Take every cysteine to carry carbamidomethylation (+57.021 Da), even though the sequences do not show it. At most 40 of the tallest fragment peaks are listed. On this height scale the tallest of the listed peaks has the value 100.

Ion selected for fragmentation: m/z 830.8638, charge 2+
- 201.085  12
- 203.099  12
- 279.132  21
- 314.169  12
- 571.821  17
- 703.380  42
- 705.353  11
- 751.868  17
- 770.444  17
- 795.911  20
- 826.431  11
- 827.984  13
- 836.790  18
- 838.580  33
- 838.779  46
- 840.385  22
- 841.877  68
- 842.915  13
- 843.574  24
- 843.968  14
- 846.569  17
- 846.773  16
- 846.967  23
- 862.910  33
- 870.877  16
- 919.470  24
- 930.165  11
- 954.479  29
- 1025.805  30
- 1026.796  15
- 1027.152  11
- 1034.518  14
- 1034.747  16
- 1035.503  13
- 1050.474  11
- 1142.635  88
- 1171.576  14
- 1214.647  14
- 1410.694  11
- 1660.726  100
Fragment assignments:
  1171.576 y9
  1660.726 prec
First choice: NDMEIDYLEEFSR
Confidence: 0.60

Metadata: Organism(s): Cuniculiplasma divulgatum. Conditions of this sample: strain: S5 (JCM 30642T); material: cells; medium: modified DSMZ medium 88. enzyme=trypsin.